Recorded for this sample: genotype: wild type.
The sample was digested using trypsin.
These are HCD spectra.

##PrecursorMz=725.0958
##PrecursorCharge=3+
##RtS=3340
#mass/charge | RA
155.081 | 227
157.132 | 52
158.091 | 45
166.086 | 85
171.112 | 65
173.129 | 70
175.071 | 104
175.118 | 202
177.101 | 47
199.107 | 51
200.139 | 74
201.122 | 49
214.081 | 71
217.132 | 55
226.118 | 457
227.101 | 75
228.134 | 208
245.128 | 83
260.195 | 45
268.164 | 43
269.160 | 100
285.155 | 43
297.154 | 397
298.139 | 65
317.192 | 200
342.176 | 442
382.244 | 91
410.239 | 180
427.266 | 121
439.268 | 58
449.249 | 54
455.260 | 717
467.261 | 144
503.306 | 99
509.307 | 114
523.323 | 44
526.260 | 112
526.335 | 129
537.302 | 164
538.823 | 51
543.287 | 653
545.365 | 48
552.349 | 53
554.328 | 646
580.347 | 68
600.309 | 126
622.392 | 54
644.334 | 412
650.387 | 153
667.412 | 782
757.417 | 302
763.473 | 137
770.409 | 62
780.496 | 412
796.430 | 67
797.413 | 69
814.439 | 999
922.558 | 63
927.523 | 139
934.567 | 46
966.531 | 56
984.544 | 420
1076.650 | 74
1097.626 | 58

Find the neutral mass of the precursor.
2172.266 Da = 3 × (m/z − 1.00728).

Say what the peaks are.
175.12	y1 +R
317.19	y3 +AA
543.29	y5 +PE
644.33	y6 +T
757.42	y7 +L
814.44	y8 +G
927.52	y9 +I
984.54	y10 +G
1097.63	y11 +L
171.11	b1 +[+57.0215]-I
228.13	b2 +G
342.18	b3 +N
455.26	b4 +L
554.33	b5 +V
667.41	b6 +L
780.50	b7 +L
934.57	b9 +PG
1076.65	b11 +AA
158.09	y1-NH3
526.26	y5-NH3
796.43	y8-H2O
797.41	y8-NH3
966.53	y10-H2O
537.30	b5-NH3
650.39	b6-NH3
763.47	b7-NH3
200.14	a2
427.27	a4
526.34	a5
155.08	int(PG)
199.11	int(TP)
226.12	int(PGA)
227.10	int(PE)
268.16	int(LPG)
285.16	int(GNL)
297.15	int(PGAA)
298.14	int(PEA)
410.24	int(PGAAL)
467.26	int(PGAALG)

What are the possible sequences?
[+57.0215]-IGNLVLLPGAALGIGLTPEAAR [fairly confident]

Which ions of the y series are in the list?
y1, y3, y5, y6, y7, y8, y9, y10 and y11.

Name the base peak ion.
At m/z 814.439 the ion is y8, which denotes the last 8 residues (GLTPEAAR), charge 1+.

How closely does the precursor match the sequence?
Theoretical m/z = 725.0950, thus error = +1.2 ppm.